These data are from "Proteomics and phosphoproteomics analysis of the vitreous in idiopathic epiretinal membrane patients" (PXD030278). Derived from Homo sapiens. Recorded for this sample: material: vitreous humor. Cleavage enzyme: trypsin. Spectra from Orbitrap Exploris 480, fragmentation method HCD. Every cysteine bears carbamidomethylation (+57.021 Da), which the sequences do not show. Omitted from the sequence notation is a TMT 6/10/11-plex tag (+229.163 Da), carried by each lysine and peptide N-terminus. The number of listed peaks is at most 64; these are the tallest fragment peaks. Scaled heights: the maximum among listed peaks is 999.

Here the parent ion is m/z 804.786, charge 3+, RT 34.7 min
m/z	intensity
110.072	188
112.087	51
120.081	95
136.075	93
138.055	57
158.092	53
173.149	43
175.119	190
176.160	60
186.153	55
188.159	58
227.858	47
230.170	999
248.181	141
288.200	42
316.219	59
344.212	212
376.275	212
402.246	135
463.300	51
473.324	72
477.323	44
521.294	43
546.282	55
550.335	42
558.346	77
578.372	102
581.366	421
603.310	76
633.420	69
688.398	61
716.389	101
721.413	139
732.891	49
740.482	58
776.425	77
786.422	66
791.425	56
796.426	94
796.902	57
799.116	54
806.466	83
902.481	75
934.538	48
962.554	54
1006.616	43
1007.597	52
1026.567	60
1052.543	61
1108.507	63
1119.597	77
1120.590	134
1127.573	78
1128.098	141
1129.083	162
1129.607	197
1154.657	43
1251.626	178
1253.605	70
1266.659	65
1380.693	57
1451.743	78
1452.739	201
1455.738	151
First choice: NW[+15.9949]GLSVYADKPETTK
Confidence: high, 90%
Modifications: oxidation on W2
Formula: C101[13C]12H177N22[15N]3O32
Theoretical neutral mass: 2411.3305 Da
Bond coverage: 9 of 14
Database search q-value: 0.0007
Protein match: Alpha-1-acid glycoprotein 1 (ORM1, P02763)
Precursor neutral mass: 2411.336 Da
Fragment matches: 376.28 [y1]; 477.32 [y2]; 578.37 [y3]; 581.37 [y6^2]; 344.21 [b1]; 546.28 [b2]; 603.31 [b3]; 716.39 [b4]; 902.48 [b6]; 1251.63 [b9]; 1026.57 [y14-NH3^2]; 796.43 [b10-NH3^2]; 316.22 [a1]; 688.40 [a4]; 799.12 [precursor-NH3^3]; 136.08 [immonium Y]; 230.17 [tag ion]